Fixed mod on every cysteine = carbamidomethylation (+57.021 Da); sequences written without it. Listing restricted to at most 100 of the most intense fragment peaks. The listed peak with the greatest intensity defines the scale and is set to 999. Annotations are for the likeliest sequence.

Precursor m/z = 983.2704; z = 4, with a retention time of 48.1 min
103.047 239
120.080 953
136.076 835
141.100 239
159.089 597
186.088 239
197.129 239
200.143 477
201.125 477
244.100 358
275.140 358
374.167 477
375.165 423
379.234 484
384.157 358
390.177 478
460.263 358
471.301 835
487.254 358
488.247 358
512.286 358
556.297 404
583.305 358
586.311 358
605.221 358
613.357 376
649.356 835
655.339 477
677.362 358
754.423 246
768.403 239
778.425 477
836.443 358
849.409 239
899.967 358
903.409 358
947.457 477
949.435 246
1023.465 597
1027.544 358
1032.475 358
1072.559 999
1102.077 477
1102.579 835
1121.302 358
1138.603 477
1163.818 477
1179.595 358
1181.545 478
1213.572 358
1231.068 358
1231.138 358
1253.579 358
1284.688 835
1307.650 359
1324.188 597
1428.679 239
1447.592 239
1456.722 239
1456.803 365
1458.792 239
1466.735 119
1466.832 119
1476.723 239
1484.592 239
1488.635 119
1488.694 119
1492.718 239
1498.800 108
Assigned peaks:
y4: 471.301
y9: 1027.544
y18^2: 899.967
y22^2: 1102.077
b12: 1284.688
Imm-F: 120.080
Imm-W: 159.089
y22^2 M+1: 1102.579
ID: FPNQTVGISQVLWGSIGFTVGATLGAVMAAQEIDPAKR
Estimated confidence: 60%
Observed mass: 3929.052 Da

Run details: Recorded for this sample: organism: Schwanniomyces etchellsii; strain: CECT 11406; material: yeast cells. The proteins underwent trypsin digestion. Measured on TripleTOF 6600+.